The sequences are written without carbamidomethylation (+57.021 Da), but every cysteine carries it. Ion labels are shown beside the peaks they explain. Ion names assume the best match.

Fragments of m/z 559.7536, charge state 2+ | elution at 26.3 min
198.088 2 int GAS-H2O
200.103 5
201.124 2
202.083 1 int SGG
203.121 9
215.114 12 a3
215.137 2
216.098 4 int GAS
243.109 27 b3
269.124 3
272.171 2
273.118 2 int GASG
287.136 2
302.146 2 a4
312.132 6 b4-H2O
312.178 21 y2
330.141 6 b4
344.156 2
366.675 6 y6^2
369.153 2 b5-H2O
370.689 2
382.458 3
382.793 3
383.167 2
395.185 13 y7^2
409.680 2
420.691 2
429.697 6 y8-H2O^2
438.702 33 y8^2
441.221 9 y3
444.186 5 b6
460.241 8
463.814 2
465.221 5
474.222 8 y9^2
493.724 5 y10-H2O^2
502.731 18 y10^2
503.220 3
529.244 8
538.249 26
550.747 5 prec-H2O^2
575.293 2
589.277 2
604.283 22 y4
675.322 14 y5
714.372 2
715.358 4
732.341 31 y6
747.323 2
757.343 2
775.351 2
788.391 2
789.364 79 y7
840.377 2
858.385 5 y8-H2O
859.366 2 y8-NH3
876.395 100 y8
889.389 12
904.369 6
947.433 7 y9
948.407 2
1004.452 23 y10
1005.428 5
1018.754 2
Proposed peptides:
  (+43.01)-AGASGGAYEHR 0.99
Modified residues: carbamylation on the N-terminus
Explained intensity: 78%
From protein: Heterogeneous nuclear ribonucleoprotein H (HNRNPH1, P31943)
Observed mass: 1117.493 Da
Stretches of unproven order: H10-R11

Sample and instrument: Species of origin: Homo sapiens. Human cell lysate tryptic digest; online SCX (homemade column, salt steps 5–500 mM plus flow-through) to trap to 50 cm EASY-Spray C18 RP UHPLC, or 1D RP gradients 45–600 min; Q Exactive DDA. Recorded for this sample: run type: fraction series; material: cell lysate tryptic digest; method: 2D SCX-RP UHPLC-MS/MS, short gradients; fraction: SCX 10 mM salt step. MS/MS fragmentation: HCD.